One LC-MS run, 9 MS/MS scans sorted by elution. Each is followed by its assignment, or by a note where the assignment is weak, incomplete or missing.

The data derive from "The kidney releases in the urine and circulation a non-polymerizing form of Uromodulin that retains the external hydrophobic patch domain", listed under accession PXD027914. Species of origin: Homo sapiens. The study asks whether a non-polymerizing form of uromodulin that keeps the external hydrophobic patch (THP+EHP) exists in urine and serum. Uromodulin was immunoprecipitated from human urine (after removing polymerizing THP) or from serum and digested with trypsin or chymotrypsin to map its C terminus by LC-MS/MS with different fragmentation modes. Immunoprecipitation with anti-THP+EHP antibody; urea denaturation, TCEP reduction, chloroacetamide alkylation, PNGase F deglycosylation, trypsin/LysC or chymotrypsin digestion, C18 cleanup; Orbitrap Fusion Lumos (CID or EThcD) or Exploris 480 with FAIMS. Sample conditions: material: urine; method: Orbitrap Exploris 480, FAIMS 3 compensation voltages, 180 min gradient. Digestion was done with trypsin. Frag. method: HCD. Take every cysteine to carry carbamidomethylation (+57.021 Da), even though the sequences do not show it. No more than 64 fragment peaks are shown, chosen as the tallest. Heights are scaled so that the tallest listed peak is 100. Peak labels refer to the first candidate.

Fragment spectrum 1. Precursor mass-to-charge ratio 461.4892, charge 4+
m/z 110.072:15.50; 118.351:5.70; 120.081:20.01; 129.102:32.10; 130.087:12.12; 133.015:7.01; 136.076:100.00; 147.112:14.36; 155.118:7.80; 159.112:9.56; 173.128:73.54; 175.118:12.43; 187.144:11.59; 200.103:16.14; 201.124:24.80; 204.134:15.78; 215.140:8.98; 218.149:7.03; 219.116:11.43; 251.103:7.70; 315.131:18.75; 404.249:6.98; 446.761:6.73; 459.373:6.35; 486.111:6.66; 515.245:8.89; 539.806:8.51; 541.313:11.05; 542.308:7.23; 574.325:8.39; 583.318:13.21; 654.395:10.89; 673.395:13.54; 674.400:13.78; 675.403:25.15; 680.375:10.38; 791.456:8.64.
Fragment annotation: y1 (147.112), y2 (204.134), y3(2+) (159.112), y4 (404.249), y5 (541.313), y6 (654.395), y7 (791.456), y8(2+) (446.761), y10(2+) (539.806), y11(2+) (583.318), b2 (201.124), b5 (515.245), y1-H2O (129.102), y1-NH3 (130.087), y11-H2O(2+) (574.325), a2 (173.128), int. AQ (200.103), int. YS (251.103), int. AQN[+0.9840] (315.131), imm. H (110.072), imm. Y (136.076)
Putative peptide: TVAQN[+0.9840]YSSVTHLHSIGK
Probability: 0.75
Alternatives: TVAQ[+0.9840]NYSSVTHLHSIGK (0.15)

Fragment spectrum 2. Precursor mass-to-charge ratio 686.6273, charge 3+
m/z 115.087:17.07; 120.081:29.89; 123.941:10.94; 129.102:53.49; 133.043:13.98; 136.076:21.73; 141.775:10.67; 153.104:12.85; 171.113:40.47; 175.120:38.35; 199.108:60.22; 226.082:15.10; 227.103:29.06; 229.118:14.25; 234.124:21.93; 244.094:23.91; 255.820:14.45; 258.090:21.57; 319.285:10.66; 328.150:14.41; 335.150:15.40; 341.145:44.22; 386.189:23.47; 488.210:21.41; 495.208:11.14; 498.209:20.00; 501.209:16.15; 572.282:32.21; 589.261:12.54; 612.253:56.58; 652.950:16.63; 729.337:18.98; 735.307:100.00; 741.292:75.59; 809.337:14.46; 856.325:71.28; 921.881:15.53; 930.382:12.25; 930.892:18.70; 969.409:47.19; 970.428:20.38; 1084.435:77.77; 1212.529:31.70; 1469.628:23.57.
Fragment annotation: y1 (175.120), y2 (335.150), y3 (498.209), y4 (612.253), y5 (741.292), y6 (856.325), y7 (969.409), y8 (1084.435), y9 (1212.529), y11 (1469.628), y11(2+) (735.307), y14(2+) (930.382), b2 (199.108), b3 (328.150), b5 (589.261), y14-NH3(2+) (921.881), a2 (171.113), int. EN-H2O (226.082), int. PE (227.103), int. N[+0.9840]L (229.118), int. EN (244.094), int. PC (258.090), int. PEN (341.145), int. PENF (488.210), int. PCKN[+0.9840] (501.209), imm. F (120.081), imm. C(cam) (133.043), imm. Y (136.076), y14(2+) M+1 (930.892)
Putative peptide: TPENFPCKN[+0.9840]LDENYCR
Probability: 0.99
Modified residues: deamidation on N9
Formula: C86H128N24O31S2
Order not fixed by the main ion series: T1-P2, N4-F5, P6-C7

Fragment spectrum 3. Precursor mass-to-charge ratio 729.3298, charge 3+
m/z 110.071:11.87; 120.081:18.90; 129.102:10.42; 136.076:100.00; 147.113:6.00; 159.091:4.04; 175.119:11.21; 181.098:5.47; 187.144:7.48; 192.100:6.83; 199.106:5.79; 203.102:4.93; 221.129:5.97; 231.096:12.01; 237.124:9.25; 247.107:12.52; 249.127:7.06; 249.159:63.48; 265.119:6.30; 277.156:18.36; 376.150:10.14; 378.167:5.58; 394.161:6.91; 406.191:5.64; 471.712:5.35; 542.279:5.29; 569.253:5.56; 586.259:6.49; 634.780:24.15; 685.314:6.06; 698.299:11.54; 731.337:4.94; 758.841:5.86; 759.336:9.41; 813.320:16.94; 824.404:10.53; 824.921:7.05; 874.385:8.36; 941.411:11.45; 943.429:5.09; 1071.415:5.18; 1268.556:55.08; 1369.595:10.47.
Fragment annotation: y1 (175.119), y3 (406.191), y4 (569.253), y5 (698.299), y6 (813.320), y7 (941.411), y9(2+) (586.259), y10 (1268.556), y10(2+) (634.780), y11 (1369.595), y11(2+) (685.314), y12(2+) (758.841), b2 (277.156), a2 (249.159), int. TP-H2O (181.098), int. TP (199.106), int. TE-CO (203.102), int. TE (231.096), int. YT-CO (237.124), int. YT-H2O (247.107), int. YT (265.119), int. YTE-H2O (376.150), int. TEF (378.167), int. YTE (394.161), imm. F (120.081), imm. Y (136.076)
Putative peptide: LYYTEFTPTEKDEYACR
Probability: 0.99
Modified residues: only the fixed ones
Formula: C98H140N22O33S
Cleavage: one end was not made by the enzyme
Order not fixed by the main ion series: L1-Y2, Y3-E5, T9-E10, A15-C16

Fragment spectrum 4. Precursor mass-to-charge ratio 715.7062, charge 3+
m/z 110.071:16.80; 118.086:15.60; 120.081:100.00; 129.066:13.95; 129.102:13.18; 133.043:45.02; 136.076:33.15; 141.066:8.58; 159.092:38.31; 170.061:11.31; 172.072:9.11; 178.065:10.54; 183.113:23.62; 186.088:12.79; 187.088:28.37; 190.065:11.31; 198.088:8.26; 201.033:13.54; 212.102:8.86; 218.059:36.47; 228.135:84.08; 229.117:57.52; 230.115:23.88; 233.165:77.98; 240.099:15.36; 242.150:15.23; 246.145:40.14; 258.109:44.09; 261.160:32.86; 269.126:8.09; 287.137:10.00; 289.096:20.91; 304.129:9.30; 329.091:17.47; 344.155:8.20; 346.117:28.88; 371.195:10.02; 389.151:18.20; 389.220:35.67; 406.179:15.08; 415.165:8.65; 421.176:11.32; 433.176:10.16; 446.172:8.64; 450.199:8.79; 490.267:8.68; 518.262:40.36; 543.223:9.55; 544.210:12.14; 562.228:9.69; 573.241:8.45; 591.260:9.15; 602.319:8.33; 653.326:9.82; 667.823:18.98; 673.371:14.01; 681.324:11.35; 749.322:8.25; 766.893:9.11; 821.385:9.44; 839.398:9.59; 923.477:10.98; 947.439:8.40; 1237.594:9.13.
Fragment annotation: y6 (602.319), y12(2+) (673.371), y17(2+) (923.477), imm. H (110.071)
Putative peptide: AN[+0.9840]LSQVADHLDHIKEVAGAR
Probability: 0.25
Alternatives: ANLSQ[+0.9840]VADHLDHIKEVAGAR (0.15); something unlisted (0.60)

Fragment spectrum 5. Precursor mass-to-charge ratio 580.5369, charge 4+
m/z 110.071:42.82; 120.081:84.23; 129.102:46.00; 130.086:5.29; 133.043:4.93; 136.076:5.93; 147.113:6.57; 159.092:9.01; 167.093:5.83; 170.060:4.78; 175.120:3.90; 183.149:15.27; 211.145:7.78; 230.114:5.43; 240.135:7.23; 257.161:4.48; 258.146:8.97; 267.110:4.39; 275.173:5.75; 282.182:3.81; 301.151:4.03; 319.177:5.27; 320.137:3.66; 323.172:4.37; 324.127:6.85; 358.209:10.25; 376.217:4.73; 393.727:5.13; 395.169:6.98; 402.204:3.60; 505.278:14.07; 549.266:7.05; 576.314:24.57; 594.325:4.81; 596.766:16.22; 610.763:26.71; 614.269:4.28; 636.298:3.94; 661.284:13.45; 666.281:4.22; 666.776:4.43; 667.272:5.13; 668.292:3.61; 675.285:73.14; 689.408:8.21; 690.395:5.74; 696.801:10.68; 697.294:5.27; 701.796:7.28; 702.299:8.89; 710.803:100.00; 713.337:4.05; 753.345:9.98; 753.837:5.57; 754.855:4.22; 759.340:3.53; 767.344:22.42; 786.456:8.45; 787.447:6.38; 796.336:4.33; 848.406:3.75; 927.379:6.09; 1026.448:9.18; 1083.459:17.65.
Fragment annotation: nothing assigned
Putative peptide: unassigned

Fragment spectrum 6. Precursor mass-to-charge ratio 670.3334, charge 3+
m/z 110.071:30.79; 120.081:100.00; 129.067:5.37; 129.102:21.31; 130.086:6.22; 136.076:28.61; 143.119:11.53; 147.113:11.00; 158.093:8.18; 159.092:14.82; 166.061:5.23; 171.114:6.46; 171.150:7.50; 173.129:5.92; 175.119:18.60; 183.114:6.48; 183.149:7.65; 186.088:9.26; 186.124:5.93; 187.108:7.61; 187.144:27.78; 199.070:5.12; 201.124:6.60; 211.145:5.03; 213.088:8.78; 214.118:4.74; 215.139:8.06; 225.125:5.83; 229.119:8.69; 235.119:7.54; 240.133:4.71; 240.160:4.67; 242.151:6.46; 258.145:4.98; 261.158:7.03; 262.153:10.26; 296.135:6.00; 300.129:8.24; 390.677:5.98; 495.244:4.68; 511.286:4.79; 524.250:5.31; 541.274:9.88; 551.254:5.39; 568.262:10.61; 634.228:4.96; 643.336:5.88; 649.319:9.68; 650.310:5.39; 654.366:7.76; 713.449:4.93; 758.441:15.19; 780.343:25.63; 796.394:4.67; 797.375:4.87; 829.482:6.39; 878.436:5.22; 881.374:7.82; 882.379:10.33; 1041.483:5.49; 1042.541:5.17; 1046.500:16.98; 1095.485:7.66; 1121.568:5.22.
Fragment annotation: y1 (147.113), y4 (568.262), y6 (780.343), y6(2+) (390.677), y9 (1095.485), b2 (242.151), b5 (541.274), y1-H2O (129.102), y1-NH3 (130.086), y2-H2O (258.145), b2-NH3 (225.125), b5-NH3 (524.250), int. QGN (300.129), imm. F (120.081), imm. Y (136.076)
Putative peptide: IQGNQLFLN[+0.9840]VTPDYEEK
Probability: 0.85
Alternatives: something unlisted (0.15)
Modified residues: deamidation on N9
Formula: C90H137N21O31
Order not fixed by the main ion series: I1-Q2, G3-Q5, L6-L8, N9-T11, P12-D13, Y14-E16

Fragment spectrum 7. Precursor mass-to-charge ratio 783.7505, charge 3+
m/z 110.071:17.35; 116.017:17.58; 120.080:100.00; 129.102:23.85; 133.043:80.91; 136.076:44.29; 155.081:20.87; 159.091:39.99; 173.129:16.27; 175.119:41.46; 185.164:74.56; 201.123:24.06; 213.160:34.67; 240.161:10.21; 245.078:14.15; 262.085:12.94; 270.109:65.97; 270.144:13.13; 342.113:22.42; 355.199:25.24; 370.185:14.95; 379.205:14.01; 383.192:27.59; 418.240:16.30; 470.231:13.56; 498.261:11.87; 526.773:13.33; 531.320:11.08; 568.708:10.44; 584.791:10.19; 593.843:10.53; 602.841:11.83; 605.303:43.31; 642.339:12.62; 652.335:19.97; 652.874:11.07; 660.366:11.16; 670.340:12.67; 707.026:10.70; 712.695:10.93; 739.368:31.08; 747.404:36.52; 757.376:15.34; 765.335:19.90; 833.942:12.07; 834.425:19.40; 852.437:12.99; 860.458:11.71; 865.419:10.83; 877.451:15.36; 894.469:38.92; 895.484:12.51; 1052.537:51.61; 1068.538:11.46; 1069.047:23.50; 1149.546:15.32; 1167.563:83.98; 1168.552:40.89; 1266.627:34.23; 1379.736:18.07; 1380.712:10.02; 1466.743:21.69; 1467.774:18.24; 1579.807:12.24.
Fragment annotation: y1 (175.119), y3 (418.240), y4 (531.320), y5 (660.366), y6 (747.404), y7 (894.469), y8(2+) (498.261), y9 (1052.537), y9(2+) (526.773), y10 (1167.563), y11 (1266.627), y13 (1466.743), y15(2+) (833.942), y16(2+) (877.451), y20(2+) (1068.538), y20(3+) (712.695), b2 (213.160), y10-H2O (1149.546), a2 (185.164), int. PG (155.081), int. IS-CO (173.129), int. IS (201.123), int. PGD (270.109), int. PGDI (383.192), imm. F (120.080), y20(2+) M+1 (1069.047)
Putative peptide: IVPGDISSLSLVN[+0.9840]GTFSEIKDR selected as M+1
Probability: 0.90
Modified residues: deamidation on N13
Formula: C103H170N26O36
Order not fixed by the main ion series: I1-V2, P3-I6, S8-L9, S10-L11, K20-D21

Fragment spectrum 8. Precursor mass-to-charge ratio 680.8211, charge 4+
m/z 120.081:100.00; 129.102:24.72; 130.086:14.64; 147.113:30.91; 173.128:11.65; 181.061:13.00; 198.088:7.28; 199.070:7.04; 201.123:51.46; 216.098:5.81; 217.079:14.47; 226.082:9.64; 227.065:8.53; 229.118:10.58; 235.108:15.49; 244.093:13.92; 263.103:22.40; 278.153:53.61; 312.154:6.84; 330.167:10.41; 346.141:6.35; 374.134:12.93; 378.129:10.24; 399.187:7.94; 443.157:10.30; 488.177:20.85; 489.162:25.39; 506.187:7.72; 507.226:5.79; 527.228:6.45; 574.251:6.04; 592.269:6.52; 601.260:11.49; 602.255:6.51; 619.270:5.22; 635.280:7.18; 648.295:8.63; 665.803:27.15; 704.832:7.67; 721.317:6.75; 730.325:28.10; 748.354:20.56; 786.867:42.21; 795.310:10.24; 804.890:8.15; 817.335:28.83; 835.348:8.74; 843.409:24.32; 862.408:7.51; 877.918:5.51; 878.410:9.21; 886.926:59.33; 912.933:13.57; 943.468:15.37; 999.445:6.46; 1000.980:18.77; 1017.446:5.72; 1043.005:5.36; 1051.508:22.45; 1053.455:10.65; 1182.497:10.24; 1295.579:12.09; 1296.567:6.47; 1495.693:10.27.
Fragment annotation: y1 (147.113), y2 (278.153), y4 (507.226), y6 (635.280), y7 (795.310), y11(2+) (665.803), y12(2+) (730.325), y13(2+) (786.867), y14(2+) (843.409), y15(2+) (886.926), y16(2+) (943.468), y17(2+) (1000.980), y18(2+) (1051.508), b2 (244.093), b4 (506.187), b5 (619.270), b7 (835.348), y1-H2O (129.102), y1-NH3 (130.086), y12-H2O(2+) (721.317), y15-H2O(2+) (877.918), y15-NH3(2+) (878.410), b2-H2O (226.082), b2-NH3 (227.065), b3-NH3 (374.134), b4-H2O (488.177), b4-NH3 (489.162), b5-H2O (601.260), b7-H2O (817.335), b9-H2O (1017.446), a2 (216.098), int. IS-CO (173.128), int. IS (201.123), int. N[+0.9840]I (229.118), int. DF-CO (235.108), int. DF (263.103), int. N[+0.9840]IT-H2O (312.154), int. N[+0.9840]IT (330.167), int. DFN[+0.9840] (378.129), imm. F (120.081)
Putative peptide: QDFN[+0.9840]ITDISLLEHRLECGANDMK
Probability: 0.90
Modified residues: deamidation on N4
Formula: C114H182N32O41S2
Order not fixed by the main ion series: Q1-D2, F3-N4, H13-E16, G18-A19, N20-D21

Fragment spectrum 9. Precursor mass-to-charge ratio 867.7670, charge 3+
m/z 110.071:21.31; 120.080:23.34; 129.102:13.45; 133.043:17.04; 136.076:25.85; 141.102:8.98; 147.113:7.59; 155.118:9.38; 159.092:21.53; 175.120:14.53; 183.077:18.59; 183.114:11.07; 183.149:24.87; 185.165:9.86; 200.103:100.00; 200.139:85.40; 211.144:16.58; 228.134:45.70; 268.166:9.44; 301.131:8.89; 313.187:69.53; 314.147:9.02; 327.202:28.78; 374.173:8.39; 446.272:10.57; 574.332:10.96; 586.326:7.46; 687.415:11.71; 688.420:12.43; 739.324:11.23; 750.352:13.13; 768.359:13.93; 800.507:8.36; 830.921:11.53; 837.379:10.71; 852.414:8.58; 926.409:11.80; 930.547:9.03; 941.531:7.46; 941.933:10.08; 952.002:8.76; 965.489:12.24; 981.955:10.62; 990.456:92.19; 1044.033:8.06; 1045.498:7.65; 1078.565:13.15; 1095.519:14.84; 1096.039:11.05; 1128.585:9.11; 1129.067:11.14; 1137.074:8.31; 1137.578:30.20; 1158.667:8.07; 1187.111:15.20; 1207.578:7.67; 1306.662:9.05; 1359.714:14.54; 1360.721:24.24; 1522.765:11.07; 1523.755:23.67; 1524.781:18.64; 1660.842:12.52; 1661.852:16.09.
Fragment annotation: nothing assigned
Putative peptide: none found